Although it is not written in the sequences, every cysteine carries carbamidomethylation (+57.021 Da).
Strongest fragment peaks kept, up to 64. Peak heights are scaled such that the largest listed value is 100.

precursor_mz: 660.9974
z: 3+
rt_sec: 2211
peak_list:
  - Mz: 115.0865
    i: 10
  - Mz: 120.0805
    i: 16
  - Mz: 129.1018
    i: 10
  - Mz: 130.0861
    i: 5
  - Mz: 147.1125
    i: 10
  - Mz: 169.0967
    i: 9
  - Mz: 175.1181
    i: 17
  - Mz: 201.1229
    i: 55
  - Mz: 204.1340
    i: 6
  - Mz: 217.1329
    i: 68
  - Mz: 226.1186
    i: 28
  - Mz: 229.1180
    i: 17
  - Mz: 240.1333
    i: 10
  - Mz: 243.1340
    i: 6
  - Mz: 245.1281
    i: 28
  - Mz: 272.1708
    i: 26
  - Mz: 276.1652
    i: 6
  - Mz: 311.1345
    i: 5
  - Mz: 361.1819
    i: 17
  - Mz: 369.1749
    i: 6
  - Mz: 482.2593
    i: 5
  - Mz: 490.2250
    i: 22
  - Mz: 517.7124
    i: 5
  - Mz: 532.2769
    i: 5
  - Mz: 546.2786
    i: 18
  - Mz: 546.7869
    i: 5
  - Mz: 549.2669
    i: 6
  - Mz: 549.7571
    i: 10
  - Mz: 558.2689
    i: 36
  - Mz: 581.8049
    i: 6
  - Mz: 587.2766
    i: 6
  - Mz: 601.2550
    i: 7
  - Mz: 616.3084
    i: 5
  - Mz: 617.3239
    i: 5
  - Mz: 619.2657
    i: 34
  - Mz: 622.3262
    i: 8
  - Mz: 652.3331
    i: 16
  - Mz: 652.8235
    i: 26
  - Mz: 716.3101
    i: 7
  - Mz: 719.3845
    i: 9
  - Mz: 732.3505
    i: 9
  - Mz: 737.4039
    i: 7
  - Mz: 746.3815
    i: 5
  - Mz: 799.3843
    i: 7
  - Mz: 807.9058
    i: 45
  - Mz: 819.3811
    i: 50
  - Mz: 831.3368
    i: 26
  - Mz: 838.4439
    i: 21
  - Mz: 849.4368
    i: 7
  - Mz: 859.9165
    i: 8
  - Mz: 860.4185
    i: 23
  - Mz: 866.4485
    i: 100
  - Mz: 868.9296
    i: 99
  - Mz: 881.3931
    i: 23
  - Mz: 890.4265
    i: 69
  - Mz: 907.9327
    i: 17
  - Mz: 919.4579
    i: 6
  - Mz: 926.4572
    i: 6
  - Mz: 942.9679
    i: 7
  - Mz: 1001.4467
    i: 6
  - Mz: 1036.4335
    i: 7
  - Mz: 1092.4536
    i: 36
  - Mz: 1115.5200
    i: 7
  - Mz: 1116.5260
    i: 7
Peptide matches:
1. PFPRPAAEPQASLEEGER (0.99)
Mods: none
Formula: C86H133N25O29
Theoretical neutral mass: 1979.9701 Da
Mass error: +0.1 ppm
Matched intensity: 68%
Cleavages seen: 11 of 17
Peak labels: F immonium = 120.0805, int PA = 169.0967, y1 = 175.1181, int SL = 201.1229, a2 = 217.1329, int PQ = 226.1186, int PAA = 240.1333, int LE = 243.1340, b2 = 245.1281, y3 = 361.1819, int PAAE = 369.1749, b9^2+ = 482.2593, y4 = 490.2250, b10^2+ = 546.2786, y10-H2O^2+ = 549.2669, y10-NH3^2+ = 549.7571, y10^2+ = 558.2689, b11^2+ = 581.8049, y5-H2O = 601.2550, b12-H2O^2+ = 616.3084, y5 = 619.2657, int PRPAAE = 622.3262, y6 = 732.3505, b7 = 737.4039, b14^2+ = 746.3815, y7 = 819.3811, y16-H2O^2+ = 859.9165, y16-NH3^2+ = 860.4185, b8 = 866.4485, y16^2+ = 868.9296, y8 = 890.4265, y9-NH3 = 1001.4467, y10 = 1115.5200, y10 13C = 1116.5260

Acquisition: Source organism: Homo sapiens. The peptide ions were fragmented by HCD.